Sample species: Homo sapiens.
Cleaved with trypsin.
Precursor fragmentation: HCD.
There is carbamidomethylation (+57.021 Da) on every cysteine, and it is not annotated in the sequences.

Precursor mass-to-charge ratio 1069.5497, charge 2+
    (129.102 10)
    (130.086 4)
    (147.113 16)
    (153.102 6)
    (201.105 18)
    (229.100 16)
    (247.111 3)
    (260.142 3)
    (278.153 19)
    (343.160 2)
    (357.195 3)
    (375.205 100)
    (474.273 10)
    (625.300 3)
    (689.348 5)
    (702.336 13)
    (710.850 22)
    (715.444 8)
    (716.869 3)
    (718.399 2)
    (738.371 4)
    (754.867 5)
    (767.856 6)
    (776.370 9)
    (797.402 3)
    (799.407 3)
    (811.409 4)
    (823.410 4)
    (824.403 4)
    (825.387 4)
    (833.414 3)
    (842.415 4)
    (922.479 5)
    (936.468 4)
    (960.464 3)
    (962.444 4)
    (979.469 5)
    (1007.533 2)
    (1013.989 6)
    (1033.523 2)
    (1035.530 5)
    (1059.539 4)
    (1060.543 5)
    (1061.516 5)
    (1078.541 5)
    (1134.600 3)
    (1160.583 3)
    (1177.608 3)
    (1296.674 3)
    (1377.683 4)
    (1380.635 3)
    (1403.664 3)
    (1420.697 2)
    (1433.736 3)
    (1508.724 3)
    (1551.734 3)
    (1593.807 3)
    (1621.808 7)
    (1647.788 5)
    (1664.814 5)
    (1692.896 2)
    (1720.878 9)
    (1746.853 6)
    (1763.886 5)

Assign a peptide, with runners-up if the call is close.
(carb)-KLYEQHHVVQDMLVPMK
Assignment confidence: 0.99
Other candidates: none close

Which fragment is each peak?
129.102  y1-H2O
130.086  y1-NH3
147.113  y1
201.105  internal PM-CO
229.100  internal PM
260.142  y2-H2O
278.153  y2
343.160  internal VQD
357.195  y3-H2O
375.205  y3
474.273  y4
702.336  b11-NH3++
710.850  b11++
718.399  y6
767.856  b12-NH3++
776.370  b12++
824.403  b6-H2O
825.387  b6-NH3
842.415  b6
962.444  b7-NH3
979.469  b7
1060.543  y9
1061.516  b8-NH3
1078.541  b8
1160.583  b9-NH3
1177.608  b9
1296.674  y11
1403.664  b11-NH3
1420.697  b11
1433.736  y12
1551.734  b12
1647.788  b13-NH3
1664.814  b13
1746.853  b14-NH3
1763.886  b14